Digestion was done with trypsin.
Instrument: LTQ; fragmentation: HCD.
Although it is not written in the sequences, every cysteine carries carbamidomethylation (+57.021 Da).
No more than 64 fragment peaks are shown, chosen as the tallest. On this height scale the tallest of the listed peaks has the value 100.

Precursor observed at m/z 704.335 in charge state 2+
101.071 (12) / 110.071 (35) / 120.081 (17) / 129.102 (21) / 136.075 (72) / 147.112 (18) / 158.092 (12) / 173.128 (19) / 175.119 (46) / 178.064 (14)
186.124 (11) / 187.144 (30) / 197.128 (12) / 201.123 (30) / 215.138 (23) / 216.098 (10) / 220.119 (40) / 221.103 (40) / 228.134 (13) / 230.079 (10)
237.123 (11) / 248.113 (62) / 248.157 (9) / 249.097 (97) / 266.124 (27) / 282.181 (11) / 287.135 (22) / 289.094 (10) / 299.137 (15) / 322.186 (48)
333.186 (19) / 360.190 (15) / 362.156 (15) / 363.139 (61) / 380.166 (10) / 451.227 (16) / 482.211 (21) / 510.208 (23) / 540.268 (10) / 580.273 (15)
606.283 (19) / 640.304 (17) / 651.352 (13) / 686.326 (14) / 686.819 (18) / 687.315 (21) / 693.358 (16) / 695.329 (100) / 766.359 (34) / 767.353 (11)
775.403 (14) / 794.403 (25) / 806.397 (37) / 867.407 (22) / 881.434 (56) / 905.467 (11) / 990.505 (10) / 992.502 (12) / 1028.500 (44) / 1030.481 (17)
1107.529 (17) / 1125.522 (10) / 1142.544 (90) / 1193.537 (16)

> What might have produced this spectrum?
QHNFSTIEEFR
Estimated probability: 99%
Runners-up: none in contention

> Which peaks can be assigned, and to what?
ion	m/z
a1	101.071
imm. H	110.071
imm. F	120.081
y1-NH3	158.092
y1	175.119
b2-H2O	248.113
b2-NH3	249.097
b2	266.124
y2	322.186
b3-H2O	362.156
b3-NH3	363.139
b3	380.166
y3	451.227
b4-NH3	510.208
y4	580.273
y10++	640.304
y5	693.358
precursor-H2O++	695.329
y6	794.403
y7	881.434
y8	1028.500
y9-NH3	1125.522
y9	1142.544
Probably co-isolated: LTYYTPEYETK, charge 2, m/z 704.34; its peaks: y1 147.112, b2 215.138, y2 248.157, y4 540.268, y6 766.359, y7 867.407, y9 1193.537